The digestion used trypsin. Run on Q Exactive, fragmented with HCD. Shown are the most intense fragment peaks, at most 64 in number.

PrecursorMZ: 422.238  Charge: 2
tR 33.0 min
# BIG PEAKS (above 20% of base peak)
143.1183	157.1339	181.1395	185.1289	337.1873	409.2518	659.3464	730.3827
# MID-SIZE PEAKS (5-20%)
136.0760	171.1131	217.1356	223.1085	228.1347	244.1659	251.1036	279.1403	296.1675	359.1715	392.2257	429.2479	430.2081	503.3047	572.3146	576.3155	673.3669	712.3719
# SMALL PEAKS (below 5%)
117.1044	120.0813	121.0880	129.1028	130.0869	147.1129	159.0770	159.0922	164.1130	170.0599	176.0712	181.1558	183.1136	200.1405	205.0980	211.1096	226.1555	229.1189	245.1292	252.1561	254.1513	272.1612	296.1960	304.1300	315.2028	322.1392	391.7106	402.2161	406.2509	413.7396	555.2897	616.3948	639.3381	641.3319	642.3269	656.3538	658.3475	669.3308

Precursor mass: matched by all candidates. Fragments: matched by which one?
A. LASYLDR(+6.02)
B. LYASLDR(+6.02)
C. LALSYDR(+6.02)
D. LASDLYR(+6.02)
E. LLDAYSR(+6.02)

Candidate A.

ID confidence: 99%
Assignments: 136.08: imm(Y), 157.13: a2, 159.08: internal-AS, 164.11: y1-NH3, 181.14: y1, 185.13: b2, 223.11: internal-SY-CO, 229.12: internal-LD, 244.17: a3, 251.10: internal-SY, 254.15: b3-H2O, 272.16: b3, 279.14: y2-NH3, 296.17: y2, 304.13: internal-ASY-H2O, 322.14: internal-ASY, 392.23: y3-NH3, 409.25: y3, 555.29: y4-NH3, 572.31: y4, 641.33: y5-H2O, 642.33: y5-NH3, 659.35: y5, 712.37: y6-H2O, 730.38: y6